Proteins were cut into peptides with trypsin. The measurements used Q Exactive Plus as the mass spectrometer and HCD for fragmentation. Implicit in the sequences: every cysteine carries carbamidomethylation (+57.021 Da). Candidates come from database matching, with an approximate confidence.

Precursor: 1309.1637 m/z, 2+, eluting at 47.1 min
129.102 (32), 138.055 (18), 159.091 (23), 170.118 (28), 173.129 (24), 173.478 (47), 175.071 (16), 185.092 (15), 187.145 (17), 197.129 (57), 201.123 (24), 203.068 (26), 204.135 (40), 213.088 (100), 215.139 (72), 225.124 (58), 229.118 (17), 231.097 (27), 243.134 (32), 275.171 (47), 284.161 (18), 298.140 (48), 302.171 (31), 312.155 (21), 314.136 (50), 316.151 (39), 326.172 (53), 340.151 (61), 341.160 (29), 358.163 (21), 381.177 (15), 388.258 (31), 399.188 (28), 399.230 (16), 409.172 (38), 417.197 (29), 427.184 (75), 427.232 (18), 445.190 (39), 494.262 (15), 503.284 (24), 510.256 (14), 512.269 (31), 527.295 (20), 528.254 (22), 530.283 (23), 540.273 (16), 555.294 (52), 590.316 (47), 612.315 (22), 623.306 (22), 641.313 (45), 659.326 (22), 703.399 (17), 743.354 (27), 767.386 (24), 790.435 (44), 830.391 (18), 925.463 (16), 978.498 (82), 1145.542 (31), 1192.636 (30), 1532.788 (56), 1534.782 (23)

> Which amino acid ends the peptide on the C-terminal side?
It is lysine (K).

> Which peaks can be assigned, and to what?
y2 +GK 204.135 | y3 +A 275.171 | y4 +L 388.258 | y5 +D 503.284 | y6 +S 590.316 | y7 +I 703.399 | y8 +S 790.435 | y10 +GM 978.498 | y11 +K(hib) 1192.636 | y14 +PGW 1532.788 | b2 +EL 243.134 | b3 +D 358.163 | b4 +S 445.190 | b6 +IT 659.326 | y1-H2O 129.102 | b2-H2O 225.124 | b3-H2O 340.151 | b4-H2O 427.184 | b5-H2O 540.273 | b6-H2O 641.313 | a2 215.139 | a4 417.197 | int SI-CO 173.129 | int DS-CO 175.071 | int PD-CO 185.092 | int SI 201.123 | int DS 203.068 | int PD 213.088 | int LD 229.118 | int SIT-H2O 284.161 | int LDS-H2O 298.140 | int SIT 302.171 | int TPD 314.136 | int LDS 316.151 | int PDI 326.172 | int PGW 341.160 | int PGWK(hib) 555.294 | int PGWK(hib)G 612.315 | int PGWK(hib)GM 743.354 | Imm-W 159.091

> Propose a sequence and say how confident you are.
ELDSITPDITPGWK(hib)GMSISDLAGK
Probability correct: 90%

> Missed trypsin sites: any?
No missed sites.

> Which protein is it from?
MICOS complex subunit Mic60 (Immt, Q8CAQ8), residues 371 to 394.

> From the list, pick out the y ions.
y2, y3, y4, y5, y6, y7, y8, y10, y11 and y14.

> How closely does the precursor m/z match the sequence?
The expected m/z is 1309.1569, making the error +5.2 ppm.